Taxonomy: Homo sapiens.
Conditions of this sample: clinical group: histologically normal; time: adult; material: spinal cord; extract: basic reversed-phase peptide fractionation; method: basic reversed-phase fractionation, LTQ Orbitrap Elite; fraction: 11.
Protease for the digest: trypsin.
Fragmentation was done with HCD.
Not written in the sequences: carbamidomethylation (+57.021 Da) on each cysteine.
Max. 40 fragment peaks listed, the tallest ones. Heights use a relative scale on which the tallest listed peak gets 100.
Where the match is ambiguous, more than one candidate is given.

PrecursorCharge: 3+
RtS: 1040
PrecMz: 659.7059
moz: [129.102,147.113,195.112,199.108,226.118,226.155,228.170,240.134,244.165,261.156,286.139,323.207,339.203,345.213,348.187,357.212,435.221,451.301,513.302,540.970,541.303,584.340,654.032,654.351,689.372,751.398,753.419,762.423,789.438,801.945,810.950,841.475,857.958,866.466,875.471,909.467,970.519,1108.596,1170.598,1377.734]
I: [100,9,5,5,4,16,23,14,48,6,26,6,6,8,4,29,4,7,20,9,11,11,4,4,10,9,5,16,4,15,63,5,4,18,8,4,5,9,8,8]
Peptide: VKEPPKKAEEEKAPATPK, very strong, 99%
Modified residues: none | Error: +0.8 ppm | Matched intensity: 83% | Bond coverage: 11 of 17 | Protein match: Neurofilament heavy polypeptide (NEFH, P12036) | Protein positions: 835-852 | Species: Homo sapiens | Residues whose order the peaks leave open: V1-K2, P5-K7, A8-E9, E11-K12, P14-A15
Matched peaks:
  147.113 y1 +K
  244.165 y2 +P
  345.213 y3 +T
  513.302 y5 +PA
  584.340 y6 +A
  841.475 y8 +EK
  970.519 y9 +E
  1170.598 y11 +AE
  762.423 y14^2 +PKK
  810.950 y15^2 +P
  540.970 y15^3
  875.471 y16^2 +E
  228.170 b2 +VK
  357.212 b3 +E
  129.102 y1-H2O
  226.155 y2-H2O
  753.419 y14-H2O^2
  801.945 y15-H2O^2
  866.466 y16-H2O^2
  339.203 b3-H2O
  654.032 prec-NH3^3
  195.112 internal PP
  199.108 internal TP
  240.134 internal APA
  323.207 internal PPK
  451.301 internal PPKK
  541.303 y15^3 isotope